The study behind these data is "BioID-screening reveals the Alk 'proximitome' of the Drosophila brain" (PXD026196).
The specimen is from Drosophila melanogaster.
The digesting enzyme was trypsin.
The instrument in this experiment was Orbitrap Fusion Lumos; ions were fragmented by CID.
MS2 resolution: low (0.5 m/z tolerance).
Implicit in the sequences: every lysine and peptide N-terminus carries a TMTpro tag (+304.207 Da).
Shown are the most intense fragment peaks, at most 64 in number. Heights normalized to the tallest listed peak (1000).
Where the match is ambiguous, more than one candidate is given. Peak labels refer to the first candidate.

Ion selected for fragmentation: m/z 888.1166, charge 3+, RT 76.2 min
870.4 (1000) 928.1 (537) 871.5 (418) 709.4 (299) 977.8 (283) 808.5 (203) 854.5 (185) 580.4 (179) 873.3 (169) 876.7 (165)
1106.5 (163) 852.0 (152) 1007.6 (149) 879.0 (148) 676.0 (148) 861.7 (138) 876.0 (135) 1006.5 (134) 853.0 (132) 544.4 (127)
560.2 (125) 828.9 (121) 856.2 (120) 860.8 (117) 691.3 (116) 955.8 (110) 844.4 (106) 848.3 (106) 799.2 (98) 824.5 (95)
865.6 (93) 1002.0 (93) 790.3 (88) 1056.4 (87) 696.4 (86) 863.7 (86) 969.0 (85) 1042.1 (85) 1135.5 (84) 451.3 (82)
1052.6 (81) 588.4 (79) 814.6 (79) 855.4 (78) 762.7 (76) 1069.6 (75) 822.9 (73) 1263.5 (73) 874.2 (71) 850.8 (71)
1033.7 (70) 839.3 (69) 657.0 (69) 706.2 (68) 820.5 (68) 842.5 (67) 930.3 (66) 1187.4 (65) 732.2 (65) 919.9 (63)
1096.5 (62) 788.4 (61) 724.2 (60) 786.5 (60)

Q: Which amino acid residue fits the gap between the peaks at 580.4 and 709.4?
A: The interval measures 129.0 and matches glutamate (E), residue mass 129.0.

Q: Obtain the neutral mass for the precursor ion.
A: (m/z − 1.00728) × 3 = 2661.328 Da.

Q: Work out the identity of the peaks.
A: 451.3 is y1 +K | 580.4 is y2 +E | 709.4 is y3 +E | 808.5 is y4 +V | 955.8 is y5 +F | 1069.6 is y6 +N | 657.0 is y8 2+ +EN | 828.9 is y11 2+ +EQS | 1007.6 is y14 2+ +DEI | 1006.5 is b7 | 1135.5 is b8 +E | 1263.5 is b9 +Q | 676.0 is b10 2+ +S | 854.5 is b13 2+ +ENN | 928.1 is b14 2+ +F | 977.8 is b15 2+ +V | 1042.1 is b16 2+ +E | 1106.5 is b17 2+ +E | 1052.6 is y6-NH3 | 788.4 is b12-H2O 2+ | 691.3 is y3-H2O or y9-H2O 2+

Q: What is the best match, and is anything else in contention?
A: GSSLDEIEQSENNFVEEK (confidence 0.99)

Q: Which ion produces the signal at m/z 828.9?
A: m/z 828.9 is due to y11 2+, that is, the last 11 residues (EQSENNFVEEK), charge 2+.

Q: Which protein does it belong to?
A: Uncharacterized protein, isoform A (Dmel\CG11180, A1ZBW6), residues 335 to 352 (shared; other genes: 1).

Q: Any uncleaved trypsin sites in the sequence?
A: There are none.

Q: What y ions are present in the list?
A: y1, y2, y3, y4, y5, y6, y8, y11 and y14.